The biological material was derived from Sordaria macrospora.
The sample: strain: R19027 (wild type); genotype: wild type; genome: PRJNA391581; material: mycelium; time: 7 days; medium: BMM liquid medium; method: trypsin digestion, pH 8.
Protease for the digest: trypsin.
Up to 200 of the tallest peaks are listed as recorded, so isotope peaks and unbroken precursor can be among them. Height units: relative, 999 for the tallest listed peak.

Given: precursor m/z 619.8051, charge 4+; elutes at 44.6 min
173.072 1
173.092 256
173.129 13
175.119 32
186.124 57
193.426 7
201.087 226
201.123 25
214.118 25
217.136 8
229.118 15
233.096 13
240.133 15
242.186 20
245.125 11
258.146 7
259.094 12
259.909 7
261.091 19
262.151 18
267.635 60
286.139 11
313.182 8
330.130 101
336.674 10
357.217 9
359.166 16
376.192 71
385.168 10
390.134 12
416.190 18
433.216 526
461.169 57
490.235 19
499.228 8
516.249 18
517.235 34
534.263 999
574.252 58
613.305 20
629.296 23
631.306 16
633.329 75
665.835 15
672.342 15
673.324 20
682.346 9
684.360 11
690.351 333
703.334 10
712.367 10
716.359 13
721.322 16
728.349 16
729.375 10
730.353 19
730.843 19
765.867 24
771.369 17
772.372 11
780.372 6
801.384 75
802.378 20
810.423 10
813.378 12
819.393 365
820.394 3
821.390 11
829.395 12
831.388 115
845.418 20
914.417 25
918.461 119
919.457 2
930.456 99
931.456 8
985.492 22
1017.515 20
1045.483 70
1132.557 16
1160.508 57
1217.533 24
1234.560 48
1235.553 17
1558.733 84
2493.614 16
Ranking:
1. AEEMLKEVDDGKNVVEGVTGNSR, 99%
Modified residues: none
Theoretical neutral mass: 2475.1911 Da
Cleavages seen: 19 of 22
Precursor neutral mass: 2475.191 Da
Fragment assignments:
* 173.09 = a2
* 173.13 = internal VT-CO
* 175.12 = y1
* 186.12 = internal GK
* 201.09 = b2
* 201.12 = internal VT
* 214.12 = internal NV
* 229.12 = internal EV
* 233.10 = internal EM-CO
* 240.13 = internal KE-H2O
* 242.19 = internal LK
* 245.13 = y2-NH3
* 258.15 = internal KE
* 259.09 = internal EE
* 261.09 = internal EM
* 262.15 = y2
* 267.64 = y5^2
* 286.14 = internal VEG
* 330.13 = b3
* 336.67 = y7-H2O^2
* 359.17 = y3-NH3
* 376.19 = y3
* 390.13 = internal EEM
* 416.19 = y4-NH3
* 433.22 = y4
* 461.17 = b4
* 516.25 = y15^3
* 517.24 = y5-NH3
* 534.26 = y5
* 574.25 = b5
* 633.33 = y6
* 672.34 = y7-H2O
* 673.32 = b12^2
* 690.35 = y7
* 716.36 = y14^2
* 771.37 = b14-NH3^2
* 801.38 = y8-H2O
* 813.38 = b7-H2O
* 819.39 = y8
* 820.39 = y8+i
* 829.40 = b15^2
* 831.39 = b7
* 918.46 = y9
* 919.46 = y9+i
* 930.46 = b8
* 931.46 = b8+i
* 1045.48 = b9
* 1160.51 = b10
* 1217.53 = b11
* 1558.73 = b14